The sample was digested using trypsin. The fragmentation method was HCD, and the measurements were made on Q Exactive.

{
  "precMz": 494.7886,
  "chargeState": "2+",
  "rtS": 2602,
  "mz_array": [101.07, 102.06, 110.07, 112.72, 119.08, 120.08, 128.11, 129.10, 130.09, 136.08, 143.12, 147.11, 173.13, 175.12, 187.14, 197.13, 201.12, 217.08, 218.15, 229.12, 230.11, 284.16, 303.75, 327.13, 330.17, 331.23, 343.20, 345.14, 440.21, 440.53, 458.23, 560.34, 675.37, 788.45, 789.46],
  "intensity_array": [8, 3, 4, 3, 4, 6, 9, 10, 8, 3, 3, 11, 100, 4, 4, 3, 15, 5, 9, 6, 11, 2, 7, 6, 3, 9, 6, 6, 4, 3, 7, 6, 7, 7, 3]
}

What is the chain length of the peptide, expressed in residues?
A total of 9 residues.

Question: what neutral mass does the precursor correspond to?
987.563 Da, i.e. (m/z − 1.00728) × 2.

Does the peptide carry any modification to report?
No, there is none to report.

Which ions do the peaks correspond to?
{"y1 +K": 147.11, "y2 +A": 218.15, "y3 +L": 331.23, "y5 +TQ": 560.34, "y6 +D": 675.37, "y7 +L": 788.45, "b2 +SI": 201.12, "y1-H2O": 129.10, "y1-NH3": 130.09, "a2": 173.13, "DT internal": 217.08, "LD internal": 229.12, "TQ internal": 230.11, "DTQ-H2O internal": 327.13, "TQL internal": 343.20, "DTQ internal": 345.14, "LDTQ internal": 458.23, "Q immonium": 101.07}

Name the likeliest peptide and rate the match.
SILDTQLAK
Confidence in the match: high
Alternatives: none

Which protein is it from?
Fatty acid synthase (FASN1, B7Z001), residues 749 to 757 (shared; other genes: 1).

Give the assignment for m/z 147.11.
m/z 147.11 is assigned as y1, that is, the last residue (K), charge 1+.

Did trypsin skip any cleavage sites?
Count: 0.